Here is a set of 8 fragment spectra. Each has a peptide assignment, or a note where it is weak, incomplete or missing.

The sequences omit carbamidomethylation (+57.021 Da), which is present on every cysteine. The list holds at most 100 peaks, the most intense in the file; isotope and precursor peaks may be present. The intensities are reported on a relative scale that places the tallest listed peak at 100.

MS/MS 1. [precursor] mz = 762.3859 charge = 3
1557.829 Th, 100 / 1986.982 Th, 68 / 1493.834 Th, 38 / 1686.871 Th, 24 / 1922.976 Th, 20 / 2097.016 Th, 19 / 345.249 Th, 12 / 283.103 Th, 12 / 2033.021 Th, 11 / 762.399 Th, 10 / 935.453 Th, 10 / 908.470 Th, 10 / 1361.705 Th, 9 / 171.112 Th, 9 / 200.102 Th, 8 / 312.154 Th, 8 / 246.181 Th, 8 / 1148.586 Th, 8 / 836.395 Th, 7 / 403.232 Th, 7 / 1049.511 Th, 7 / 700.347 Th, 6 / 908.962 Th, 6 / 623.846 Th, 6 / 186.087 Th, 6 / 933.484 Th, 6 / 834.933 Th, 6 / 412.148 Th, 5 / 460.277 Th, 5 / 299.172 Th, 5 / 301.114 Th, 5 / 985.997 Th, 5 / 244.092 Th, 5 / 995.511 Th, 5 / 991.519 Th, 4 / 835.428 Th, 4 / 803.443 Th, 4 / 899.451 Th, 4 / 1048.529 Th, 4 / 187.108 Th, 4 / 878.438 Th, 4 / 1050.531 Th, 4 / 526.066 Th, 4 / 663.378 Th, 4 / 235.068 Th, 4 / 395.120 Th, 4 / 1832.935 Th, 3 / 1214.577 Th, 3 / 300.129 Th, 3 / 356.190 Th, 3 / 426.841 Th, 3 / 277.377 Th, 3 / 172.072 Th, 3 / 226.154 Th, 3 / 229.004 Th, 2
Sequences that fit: {"VAQGNEEPVDVVGM[Oxidation]RLDDVVK": "99%"}
Formula: C96H161N27O35S
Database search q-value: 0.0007
Neutral mass: 2284.136 Da
Peak assignments: 171.112 = b2; 172.072 = internal GN; 186.087 = internal QG; 200.102 = internal AQ; 244.092 = internal NE; 246.181 = y2; 283.103 = internal GNE-H2O; 299.172 = b3; 300.129 = internal QGN; 301.114 = internal GNE; 312.154 = internal PVD; 345.249 = y3; 356.190 = b4; 460.277 = y4; 623.846 = y11 2+; 834.933 = y15-H2O 2+; 835.428 = y15-H2O 2+ isotope; 899.451 = y16-H2O 2+; 908.470 = y16 2+; 991.519 = y8; 1048.529 = y9; 1049.511 = y19-NH3 2+; 1361.705 = y12; 1493.834 = y14-CH4SO; 1557.829 = y14; 1686.871 = y15; 1922.976 = y18-CH4SO; 1986.982 = y18; 2097.016 = y19-H2O

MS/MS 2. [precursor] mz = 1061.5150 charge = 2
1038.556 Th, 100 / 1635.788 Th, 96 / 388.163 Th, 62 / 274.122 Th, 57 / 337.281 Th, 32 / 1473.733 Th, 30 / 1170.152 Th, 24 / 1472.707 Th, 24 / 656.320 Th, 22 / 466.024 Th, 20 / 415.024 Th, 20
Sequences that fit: {"LCNVYGETFPELFEIYK": "90%"}
Formula: C100H144N20O29S
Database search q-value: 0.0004
Neutral mass: 2121.015 Da
Peak assignments: 274.122 = b2; 388.163 = b3; 1038.556 = y8; 1472.707 = y12; 1635.788 = y13

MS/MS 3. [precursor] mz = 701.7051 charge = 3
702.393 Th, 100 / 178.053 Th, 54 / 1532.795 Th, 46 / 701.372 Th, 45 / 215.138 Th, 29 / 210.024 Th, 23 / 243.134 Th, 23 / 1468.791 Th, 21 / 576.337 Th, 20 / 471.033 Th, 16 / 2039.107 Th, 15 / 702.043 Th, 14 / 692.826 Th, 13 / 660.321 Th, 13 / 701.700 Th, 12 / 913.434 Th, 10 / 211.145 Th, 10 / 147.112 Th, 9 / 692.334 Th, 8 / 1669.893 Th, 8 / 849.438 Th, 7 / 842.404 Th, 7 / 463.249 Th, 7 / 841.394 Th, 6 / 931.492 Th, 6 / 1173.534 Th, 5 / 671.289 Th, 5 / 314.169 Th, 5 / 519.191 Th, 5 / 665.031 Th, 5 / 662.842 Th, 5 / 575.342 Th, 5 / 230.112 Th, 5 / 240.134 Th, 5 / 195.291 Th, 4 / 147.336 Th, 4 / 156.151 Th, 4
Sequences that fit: {"LEAEKPIIDEM[Oxidation]NKLGTSAK": "90%"}
Formula: C90H155N23O32S
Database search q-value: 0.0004
Neutral mass: 2102.093 Da
Peak assignments: 147.112 = y1; 215.138 = a2; 243.134 = b2; 314.169 = b3; 463.249 = y5; 576.337 = y6; 701.700 = prec 3+; 849.438 = b15 2+; 1468.791 = y14-CH4SO; 1532.795 = y14

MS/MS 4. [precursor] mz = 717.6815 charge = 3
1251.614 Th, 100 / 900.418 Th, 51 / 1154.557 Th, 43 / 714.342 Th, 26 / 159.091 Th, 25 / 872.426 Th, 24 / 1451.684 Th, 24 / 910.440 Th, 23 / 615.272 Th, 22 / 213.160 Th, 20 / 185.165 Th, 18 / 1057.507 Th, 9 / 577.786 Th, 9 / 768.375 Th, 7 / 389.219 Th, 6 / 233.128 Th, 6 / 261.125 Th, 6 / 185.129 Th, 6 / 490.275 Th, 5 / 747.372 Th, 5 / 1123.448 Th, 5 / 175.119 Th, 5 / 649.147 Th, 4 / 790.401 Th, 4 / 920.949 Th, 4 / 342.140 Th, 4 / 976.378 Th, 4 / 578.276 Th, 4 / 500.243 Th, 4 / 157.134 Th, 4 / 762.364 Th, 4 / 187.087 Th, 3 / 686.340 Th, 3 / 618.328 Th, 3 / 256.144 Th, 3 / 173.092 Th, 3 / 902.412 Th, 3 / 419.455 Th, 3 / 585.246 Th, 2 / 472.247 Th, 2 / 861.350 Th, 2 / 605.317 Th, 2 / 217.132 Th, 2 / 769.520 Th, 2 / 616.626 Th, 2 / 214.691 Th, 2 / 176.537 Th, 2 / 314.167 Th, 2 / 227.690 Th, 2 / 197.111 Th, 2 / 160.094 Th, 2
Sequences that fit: {"RIDDDVWPPFYEQPFAR": "99%"}
Formula: C101H139N25O28
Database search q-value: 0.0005
Neutral mass: 2150.023 Da
Peak assignments: 159.091 = imm. W; 160.094 = imm. W isotope; 175.119 = y1; 472.247 = a4; 490.275 = y4; 500.243 = b4; 577.786 = y9 2+; 615.272 = b5; 618.328 = y5; 686.340 = a6; 714.342 = b6; 747.372 = y6; 872.426 = a7; 900.418 = b7; 910.440 = y7; 1057.507 = y8; 1154.557 = y9; 1251.614 = y10

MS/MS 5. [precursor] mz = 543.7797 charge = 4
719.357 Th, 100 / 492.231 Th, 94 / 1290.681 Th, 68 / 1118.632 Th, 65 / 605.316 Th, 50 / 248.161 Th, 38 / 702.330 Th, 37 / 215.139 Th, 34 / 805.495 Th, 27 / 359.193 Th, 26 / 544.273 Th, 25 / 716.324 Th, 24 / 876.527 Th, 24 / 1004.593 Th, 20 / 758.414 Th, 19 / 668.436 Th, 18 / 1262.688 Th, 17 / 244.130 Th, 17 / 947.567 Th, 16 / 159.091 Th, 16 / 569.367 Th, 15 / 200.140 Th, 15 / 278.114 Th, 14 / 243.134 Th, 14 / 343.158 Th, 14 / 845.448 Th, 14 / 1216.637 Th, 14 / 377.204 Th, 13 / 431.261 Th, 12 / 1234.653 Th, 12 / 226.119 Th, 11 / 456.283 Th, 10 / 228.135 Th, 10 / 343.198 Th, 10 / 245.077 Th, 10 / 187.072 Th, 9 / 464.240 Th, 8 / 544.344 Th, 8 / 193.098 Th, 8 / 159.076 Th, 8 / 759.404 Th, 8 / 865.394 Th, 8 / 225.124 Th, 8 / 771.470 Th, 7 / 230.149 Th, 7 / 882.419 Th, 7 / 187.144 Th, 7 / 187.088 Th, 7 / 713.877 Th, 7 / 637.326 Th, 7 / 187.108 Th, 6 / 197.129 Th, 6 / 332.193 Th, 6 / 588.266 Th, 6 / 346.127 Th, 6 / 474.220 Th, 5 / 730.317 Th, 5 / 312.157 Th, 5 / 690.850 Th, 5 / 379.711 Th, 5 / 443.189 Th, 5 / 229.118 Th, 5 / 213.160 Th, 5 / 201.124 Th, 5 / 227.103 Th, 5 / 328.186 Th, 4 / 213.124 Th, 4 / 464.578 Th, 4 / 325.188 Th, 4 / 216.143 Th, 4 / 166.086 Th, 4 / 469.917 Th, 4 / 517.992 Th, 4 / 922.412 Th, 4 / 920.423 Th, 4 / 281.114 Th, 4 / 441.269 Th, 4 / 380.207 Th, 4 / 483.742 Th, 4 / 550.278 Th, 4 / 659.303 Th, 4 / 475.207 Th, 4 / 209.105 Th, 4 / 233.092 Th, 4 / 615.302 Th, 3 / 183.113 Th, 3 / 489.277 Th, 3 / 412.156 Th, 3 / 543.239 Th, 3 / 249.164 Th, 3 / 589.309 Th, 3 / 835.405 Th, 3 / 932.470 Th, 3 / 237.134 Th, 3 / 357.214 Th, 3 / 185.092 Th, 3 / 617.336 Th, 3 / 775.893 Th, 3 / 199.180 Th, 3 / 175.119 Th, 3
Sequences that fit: {"KDVLIVHAAGNDGYNIDETK": "99%"}
Formula: C94H150N26O33
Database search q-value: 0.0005
Neutral mass: 2171.090 Da
Peak assignments: 200.140 = internal NI-CO; 201.124 = internal ID-CO; 209.105 = internal HA; 213.160 = internal VL; 226.119 = b2-H2O; 227.103 = b2-NH3; 228.135 = internal NI; 229.118 = internal ID; 230.149 = y2-H2O; 237.134 = internal VH; 244.130 = b2; 245.077 = internal DE; 248.161 = y2; 249.164 = y2 isotope; 278.114 = internal YN; 325.188 = b3-H2O; 328.186 = internal DVL; 343.198 = b3; 346.127 = internal DET; 359.193 = y3-H2O; 377.204 = y3; 441.269 = internal DVLI; 456.283 = b4; 474.220 = y4-H2O; 475.207 = y4-NH3; 492.231 = y4; 569.367 = b5; 605.316 = y5; 617.336 = b12 2+; 637.326 = b13-NH3 2+; 668.436 = b6; 702.330 = y6-NH3; 719.357 = y6; 775.893 = b15-NH3 2+; 805.495 = b7; 865.394 = y7-NH3; 876.527 = b8; 882.419 = y7; 922.412 = y8-NH3; 947.567 = b9; 1004.593 = b10; 1118.632 = b11; 1216.637 = b12-NH3; 1262.688 = a13; 1290.681 = b13

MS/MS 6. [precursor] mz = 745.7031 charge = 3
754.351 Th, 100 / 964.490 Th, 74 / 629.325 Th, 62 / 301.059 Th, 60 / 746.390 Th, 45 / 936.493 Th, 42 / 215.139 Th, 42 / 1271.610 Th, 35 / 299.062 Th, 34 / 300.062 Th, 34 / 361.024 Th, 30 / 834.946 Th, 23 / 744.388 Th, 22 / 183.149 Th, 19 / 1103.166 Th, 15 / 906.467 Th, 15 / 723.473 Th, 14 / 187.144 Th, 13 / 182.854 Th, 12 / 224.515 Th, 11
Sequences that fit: {"RAYSFEPIPTDDLTPEQQK": "60%"}
Neutral mass: 2234.087 Da
Peak assignments: 187.144 = internal LT-CO; 215.139 = internal LT; 629.325 = y5; 754.351 = b6; 936.493 = a8; 964.490 = b8; 1271.610 = y11

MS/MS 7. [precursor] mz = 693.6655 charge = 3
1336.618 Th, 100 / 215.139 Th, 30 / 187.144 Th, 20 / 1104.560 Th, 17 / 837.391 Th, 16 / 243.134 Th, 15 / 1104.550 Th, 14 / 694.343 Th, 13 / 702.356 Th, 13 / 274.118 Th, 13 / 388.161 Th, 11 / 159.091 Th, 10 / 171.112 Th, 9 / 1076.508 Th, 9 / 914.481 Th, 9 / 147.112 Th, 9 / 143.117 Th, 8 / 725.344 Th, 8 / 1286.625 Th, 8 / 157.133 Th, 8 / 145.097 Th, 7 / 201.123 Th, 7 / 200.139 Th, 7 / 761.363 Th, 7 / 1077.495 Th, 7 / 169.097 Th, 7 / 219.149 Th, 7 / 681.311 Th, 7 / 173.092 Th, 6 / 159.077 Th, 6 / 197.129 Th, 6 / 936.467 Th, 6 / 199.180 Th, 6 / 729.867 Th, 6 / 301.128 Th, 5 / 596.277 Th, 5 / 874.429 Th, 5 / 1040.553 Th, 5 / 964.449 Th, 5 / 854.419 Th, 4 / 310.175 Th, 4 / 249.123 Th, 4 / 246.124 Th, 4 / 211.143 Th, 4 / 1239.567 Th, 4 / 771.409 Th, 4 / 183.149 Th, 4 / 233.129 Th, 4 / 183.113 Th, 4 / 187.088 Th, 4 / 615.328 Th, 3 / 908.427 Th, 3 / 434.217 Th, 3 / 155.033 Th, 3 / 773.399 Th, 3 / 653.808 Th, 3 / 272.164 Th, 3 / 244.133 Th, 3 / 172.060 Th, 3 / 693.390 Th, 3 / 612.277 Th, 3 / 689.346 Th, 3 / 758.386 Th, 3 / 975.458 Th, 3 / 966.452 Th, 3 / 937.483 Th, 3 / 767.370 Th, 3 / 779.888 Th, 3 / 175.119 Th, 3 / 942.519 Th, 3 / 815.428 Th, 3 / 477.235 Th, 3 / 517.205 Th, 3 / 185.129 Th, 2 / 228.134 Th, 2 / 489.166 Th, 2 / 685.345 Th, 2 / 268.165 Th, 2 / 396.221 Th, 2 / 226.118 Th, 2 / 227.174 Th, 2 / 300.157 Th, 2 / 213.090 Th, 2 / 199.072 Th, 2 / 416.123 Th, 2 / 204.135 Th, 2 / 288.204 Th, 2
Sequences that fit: {"IESWNIPYSDLFQHSDK": "99%"}
Formula: C95H135N23O30
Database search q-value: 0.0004
Neutral mass: 2077.975 Da
Peak assignments: 147.112 = y1; 159.091 = imm. W; 215.139 = a2; 243.134 = b2; 244.133 = y2-H2O; 388.161 = internal SWN; 517.205 = internal ESWN; 596.277 = y5-H2O; 612.277 = b5-H2O; 725.344 = y12 2+; 761.363 = y6; 874.429 = y7; 1076.508 = y9; 1239.567 = y10; 1336.618 = y11

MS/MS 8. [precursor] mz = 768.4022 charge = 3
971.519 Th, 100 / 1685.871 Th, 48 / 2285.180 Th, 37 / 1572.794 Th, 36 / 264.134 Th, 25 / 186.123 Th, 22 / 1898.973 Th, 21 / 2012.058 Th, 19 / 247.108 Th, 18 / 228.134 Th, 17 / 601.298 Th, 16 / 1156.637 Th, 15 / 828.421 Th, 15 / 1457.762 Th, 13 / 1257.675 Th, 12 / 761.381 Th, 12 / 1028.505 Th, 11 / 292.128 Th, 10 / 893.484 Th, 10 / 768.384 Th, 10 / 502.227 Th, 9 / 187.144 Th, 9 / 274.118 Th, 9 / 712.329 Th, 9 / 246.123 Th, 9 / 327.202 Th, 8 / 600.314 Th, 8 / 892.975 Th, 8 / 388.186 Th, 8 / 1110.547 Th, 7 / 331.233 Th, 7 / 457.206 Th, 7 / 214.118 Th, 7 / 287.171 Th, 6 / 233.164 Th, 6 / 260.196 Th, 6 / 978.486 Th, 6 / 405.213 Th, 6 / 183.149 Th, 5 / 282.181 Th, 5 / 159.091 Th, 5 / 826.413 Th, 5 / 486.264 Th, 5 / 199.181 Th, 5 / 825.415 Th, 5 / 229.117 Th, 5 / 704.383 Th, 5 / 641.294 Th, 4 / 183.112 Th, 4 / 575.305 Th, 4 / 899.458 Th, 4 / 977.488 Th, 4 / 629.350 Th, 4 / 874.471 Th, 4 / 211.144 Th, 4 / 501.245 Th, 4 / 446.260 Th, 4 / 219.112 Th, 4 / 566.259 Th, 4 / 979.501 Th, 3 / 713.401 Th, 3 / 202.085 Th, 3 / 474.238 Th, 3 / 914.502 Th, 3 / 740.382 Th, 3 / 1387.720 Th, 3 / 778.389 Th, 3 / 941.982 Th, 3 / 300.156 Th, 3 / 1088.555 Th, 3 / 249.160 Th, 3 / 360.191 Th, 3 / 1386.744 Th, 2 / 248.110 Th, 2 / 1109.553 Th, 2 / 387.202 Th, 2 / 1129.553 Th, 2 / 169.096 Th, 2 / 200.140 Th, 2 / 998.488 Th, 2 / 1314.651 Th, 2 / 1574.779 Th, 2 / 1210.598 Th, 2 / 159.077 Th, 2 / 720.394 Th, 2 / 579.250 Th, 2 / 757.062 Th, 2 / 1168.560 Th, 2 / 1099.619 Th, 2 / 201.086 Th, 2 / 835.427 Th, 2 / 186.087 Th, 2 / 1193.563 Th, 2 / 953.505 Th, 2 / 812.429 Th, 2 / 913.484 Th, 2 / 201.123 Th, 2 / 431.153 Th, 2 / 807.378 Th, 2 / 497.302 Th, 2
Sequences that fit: {"QYLNVLDAETGKPIWEDAIK": "99%"}
Formula: C105H163N25O33
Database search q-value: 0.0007
Neutral mass: 2302.185 Da
Peak assignments: 159.077 = internal TG; 159.091 = imm. W; 183.149 = internal PI-CO; 186.123 = internal GK; 200.140 = internal LN-CO; 201.086 = internal AE; 201.123 = internal LD-CO; 211.144 = internal PI; 214.118 = internal NV; 228.134 = internal LN; 229.117 = internal LD; 260.196 = y2; 264.134 = a2; 274.118 = b2-H2O; 287.171 = internal TGK; 292.128 = b2; 300.156 = internal LDA; 327.202 = internal LNV; 331.233 = y3; 387.202 = b3-H2O; 388.186 = b3-NH3; 405.213 = b3; 431.153 = internal WED; 446.260 = y4; 486.264 = y8 2+; 501.245 = b4-H2O; 502.227 = b4-NH3; 575.305 = y5; 600.314 = b5-H2O; 601.298 = b5-NH3; 629.350 = y11 2+; 641.294 = internal PIWED; 712.329 = internal PIWEDA; 713.401 = b6-H2O; 761.381 = y6; 778.389 = y14-NH3 2+; 828.421 = b7-H2O; 874.471 = y7; 892.975 = y16 2+; 893.484 = y16 2+ isotope; 899.458 = b8-H2O; 953.505 = y8-H2O; 971.519 = y8; 1028.505 = b9-H2O; 1099.619 = y9; 1129.553 = b10-H2O; 1156.637 = y10; 1257.675 = y11; 1457.762 = y13; 1572.794 = y14; 1685.871 = y15; 1898.973 = y17; 2012.058 = y18

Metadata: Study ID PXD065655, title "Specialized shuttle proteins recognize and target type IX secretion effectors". Sample origin: Flavobacterium johnsoniae. Digestion protease: trypsin. What were the spectra measured on? Q Exactive Plus. Charge deconvolution was applied to those fragments whose charge was readable.